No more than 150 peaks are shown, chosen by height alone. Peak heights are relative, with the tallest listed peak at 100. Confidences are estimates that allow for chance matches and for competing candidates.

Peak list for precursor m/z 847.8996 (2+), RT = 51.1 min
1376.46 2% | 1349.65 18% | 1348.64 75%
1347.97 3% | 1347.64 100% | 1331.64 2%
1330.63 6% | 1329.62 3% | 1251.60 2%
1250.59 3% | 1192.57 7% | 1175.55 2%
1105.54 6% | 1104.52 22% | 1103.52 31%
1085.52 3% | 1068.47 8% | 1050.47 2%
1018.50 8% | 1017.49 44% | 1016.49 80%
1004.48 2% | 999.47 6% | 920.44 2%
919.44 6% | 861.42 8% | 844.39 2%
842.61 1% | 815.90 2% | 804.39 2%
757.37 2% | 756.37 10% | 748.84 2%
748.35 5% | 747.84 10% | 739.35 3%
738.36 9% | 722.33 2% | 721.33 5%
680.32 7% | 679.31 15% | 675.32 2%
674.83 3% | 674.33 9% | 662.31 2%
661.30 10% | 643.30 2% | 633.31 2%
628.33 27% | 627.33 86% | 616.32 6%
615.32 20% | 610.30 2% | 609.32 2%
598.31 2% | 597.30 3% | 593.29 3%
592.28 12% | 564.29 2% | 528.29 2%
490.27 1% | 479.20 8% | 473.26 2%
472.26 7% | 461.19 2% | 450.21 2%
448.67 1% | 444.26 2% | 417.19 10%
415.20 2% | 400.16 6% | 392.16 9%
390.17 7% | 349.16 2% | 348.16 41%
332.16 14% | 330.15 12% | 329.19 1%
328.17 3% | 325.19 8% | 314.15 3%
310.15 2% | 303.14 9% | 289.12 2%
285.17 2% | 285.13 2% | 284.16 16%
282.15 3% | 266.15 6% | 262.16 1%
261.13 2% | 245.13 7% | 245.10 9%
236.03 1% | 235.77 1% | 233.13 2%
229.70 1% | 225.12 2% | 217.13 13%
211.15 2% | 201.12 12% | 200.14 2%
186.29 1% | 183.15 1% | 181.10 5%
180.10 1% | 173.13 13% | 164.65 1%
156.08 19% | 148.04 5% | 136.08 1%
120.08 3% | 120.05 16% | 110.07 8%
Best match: SLM[Oxidation]PFSPYEPLNFH 99%
Mass error: +2.1 ppm | Intensity explained: 88% | Observed mass: 1693.785 Da
Peak identities: 1347.64 -> y11; 627.33 -> y5; 1016.49 -> y8; 1348.64 -> y11 M+1; 1017.49 -> y8 M+1; 348.16 -> b3; 1103.52 -> y9; 628.33 -> y5 M+1; 1104.52 -> y9 M+1; 615.32 -> b6-CH4SO; 156.08 -> y1; 1349.65 -> y11 M+2; 284.16 -> b3-CH4SO; 679.31 -> b6; 332.16 -> internal-PFS; 217.13 -> internal-PF-CO; 173.13 -> a2; 330.15 -> b3-H2O; 201.12 -> b2; 592.28 -> b5; 661.30 -> b6-H2O; 417.19 -> y3; 747.84 -> y12++; 756.37 -> y6; 303.14 -> y2; 392.16 -> internal-M[Oxidation]PF; 245.10 -> internal-M[Oxidation]P; 674.33 -> y11++; 738.36 -> y6-H2O; 479.20 -> internal-M[Oxidation]PFS; 325.19 -> internal-PLN; 1068.47 -> b9; 1018.50 -> y8 M+2; 110.07 -> imm H; 680.32 -> b6 M+1; 245.13 -> internal-PF; 472.26 -> internal-PLNF; 390.17 -> internal-PYE; 919.44 -> y7; 616.32 -> b6-CH4SO M+1; 999.47 -> y8-NH3; 721.33 -> internal-PFSPYE; 748.35 -> y12++ M+1; 120.08 -> imm F; 1329.62 -> y11-H2O; 1250.59 -> y10; 1085.52 -> y9-H2O; 674.83 -> y11++ M+1; 314.15 -> internal-PFS-H2O; 722.33 -> internal-PFSPYE M+1; 261.13 -> internal-LM[Oxidation]; 564.29 -> a5; 1004.48 -> b9-CH4SO; 1251.60 -> y10 M+1; 211.15 -> internal-PL; 528.29 -> b5-CH4SO; 757.37 -> y6 M+1; 920.44 -> y7 M+1; 804.39 -> y13++; 662.31 -> b6-H2O M+1; 1050.47 -> b9-H2O; 285.17 -> b3-CH4SO M+1; 748.84 -> y12++ M+2; 349.16 -> b3 M+1; 285.13 -> y2-H2O; 675.32 -> y11++ M+2; 815.90 -> p-CH4SO++; 610.30 -> y5-NH3; 473.26 -> internal-PLNF M+1; 136.08 -> imm Y; 183.15 -> internal-PL-CO

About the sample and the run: The biological material was derived from Homo sapiens. Method used for fragmentation: HCD.